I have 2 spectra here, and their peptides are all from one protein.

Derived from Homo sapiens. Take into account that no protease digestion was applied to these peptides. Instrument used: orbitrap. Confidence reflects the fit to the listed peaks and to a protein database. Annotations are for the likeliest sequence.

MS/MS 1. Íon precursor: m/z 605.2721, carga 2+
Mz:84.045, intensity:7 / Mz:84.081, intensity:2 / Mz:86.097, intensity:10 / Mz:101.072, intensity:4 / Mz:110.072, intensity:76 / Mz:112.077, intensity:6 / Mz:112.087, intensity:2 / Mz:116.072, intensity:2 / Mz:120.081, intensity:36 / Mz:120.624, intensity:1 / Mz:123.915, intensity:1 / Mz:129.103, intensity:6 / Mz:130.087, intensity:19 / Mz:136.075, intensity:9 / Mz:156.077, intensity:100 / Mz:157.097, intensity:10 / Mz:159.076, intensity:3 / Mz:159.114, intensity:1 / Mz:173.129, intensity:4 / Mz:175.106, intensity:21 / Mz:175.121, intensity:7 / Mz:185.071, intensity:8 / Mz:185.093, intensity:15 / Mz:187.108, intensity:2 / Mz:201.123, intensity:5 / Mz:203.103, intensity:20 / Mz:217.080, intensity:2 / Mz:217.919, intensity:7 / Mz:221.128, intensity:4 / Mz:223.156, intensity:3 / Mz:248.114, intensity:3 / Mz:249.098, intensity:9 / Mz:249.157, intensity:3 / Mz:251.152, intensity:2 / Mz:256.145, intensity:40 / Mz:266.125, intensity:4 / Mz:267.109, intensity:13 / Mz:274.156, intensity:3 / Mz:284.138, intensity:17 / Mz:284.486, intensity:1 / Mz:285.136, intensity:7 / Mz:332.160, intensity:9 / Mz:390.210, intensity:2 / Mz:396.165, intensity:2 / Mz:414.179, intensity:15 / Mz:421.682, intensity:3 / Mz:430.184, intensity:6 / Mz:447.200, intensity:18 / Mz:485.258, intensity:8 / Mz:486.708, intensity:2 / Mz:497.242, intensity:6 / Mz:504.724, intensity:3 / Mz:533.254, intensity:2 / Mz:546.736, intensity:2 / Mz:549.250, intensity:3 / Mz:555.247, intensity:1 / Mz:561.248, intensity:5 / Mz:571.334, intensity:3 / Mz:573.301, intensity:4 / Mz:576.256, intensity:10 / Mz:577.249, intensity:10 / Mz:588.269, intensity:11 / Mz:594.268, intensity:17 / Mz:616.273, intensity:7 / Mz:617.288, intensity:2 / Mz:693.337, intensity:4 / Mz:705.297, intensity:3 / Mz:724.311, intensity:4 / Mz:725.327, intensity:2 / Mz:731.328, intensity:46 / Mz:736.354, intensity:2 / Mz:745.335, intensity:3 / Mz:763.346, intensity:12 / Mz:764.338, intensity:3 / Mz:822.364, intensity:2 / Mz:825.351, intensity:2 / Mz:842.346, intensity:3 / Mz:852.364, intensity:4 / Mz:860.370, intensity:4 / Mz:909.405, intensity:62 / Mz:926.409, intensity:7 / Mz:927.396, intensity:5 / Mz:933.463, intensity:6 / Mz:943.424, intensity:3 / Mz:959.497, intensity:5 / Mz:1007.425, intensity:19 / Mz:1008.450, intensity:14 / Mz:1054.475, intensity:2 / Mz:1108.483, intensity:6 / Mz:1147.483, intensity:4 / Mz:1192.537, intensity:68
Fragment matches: [(156.077, "y1"), (284.138, "y2"), (447.200, "y3"), (594.268, "y4"), (731.328, "y5"), (860.370, "y6"), (1108.483, "y8"), (203.103, "b2"), (616.273, "b5"), (763.346, "b6"), (926.409, "b7"), (1054.475, "b8"), (266.125, "y2-H2O"), (267.109, "y2-NH3"), (576.256, "y4-H2O"), (577.249, "y4-NH3"), (421.682, "y6-H2O++"), (185.093, "b2-H2O"), (332.160, "b3-H2O"), (745.335, "b6-H2O"), (175.106, "a2"), (285.136, "int HF"), (396.165, "int FEH-H2O"), (414.179, "int FEH"), (561.248, "int FEHF"), (84.045, "imm(E-H2O)"), (101.072, "imm(Q)"), (110.072, "imm(H)"), (120.081, "imm(F)"), (136.075, "imm(Y)")]
Match: TTFEHFYQH
How sure: 99%

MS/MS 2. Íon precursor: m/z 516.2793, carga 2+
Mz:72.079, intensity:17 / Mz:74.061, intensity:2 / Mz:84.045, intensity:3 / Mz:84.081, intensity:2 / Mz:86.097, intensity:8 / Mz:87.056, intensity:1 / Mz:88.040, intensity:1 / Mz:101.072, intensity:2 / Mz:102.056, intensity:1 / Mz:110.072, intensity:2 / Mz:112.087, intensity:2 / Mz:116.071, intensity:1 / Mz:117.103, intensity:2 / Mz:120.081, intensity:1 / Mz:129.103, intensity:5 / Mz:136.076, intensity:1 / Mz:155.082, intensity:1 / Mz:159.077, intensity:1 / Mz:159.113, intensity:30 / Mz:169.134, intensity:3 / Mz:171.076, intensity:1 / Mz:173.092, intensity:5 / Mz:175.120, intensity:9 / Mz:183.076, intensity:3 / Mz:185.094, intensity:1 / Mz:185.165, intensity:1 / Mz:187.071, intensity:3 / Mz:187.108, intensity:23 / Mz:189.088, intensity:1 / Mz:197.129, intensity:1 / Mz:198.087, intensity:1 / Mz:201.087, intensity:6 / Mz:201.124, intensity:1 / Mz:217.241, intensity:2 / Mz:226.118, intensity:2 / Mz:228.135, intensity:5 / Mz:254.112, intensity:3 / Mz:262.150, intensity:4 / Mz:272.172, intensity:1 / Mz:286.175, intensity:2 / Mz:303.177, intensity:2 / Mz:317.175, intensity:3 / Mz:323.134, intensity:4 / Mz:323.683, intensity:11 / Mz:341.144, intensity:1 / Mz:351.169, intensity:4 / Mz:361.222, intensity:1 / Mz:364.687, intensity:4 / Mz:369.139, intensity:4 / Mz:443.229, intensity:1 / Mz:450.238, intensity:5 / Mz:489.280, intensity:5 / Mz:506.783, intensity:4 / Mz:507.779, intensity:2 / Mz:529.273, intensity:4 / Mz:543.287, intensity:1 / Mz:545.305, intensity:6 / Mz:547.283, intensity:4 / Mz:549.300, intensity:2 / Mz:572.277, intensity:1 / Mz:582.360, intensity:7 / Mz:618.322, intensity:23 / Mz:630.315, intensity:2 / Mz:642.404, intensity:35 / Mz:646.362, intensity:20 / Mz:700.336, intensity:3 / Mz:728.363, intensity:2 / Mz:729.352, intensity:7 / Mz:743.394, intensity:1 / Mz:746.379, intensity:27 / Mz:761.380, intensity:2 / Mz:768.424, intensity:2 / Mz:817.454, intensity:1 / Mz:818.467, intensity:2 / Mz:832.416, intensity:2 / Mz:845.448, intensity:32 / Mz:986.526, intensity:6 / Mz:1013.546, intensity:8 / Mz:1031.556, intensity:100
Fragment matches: [(175.120, "y1"), (262.150, "y2"), (361.222, "y3"), (489.280, "y4"), (618.322, "y5"), (746.379, "y6"), (845.448, "y7"), (187.108, "b2"), (286.175, "b3"), (728.363, "y6-H2O"), (729.352, "y6-NH3"), (364.687, "y6-H2O++"), (159.113, "a2"), (1031.556, "parent"), (72.079, "imm(V)"), (84.045, "imm(E-H2O)"), (101.072, "imm(Q)"), (102.056, "imm(E)"), (112.087, "imm(R-NH3)")]
Match: SVVQEQVSR
How sure: 99%

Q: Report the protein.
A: Cullin-9 (CUL9, Q8IWT3).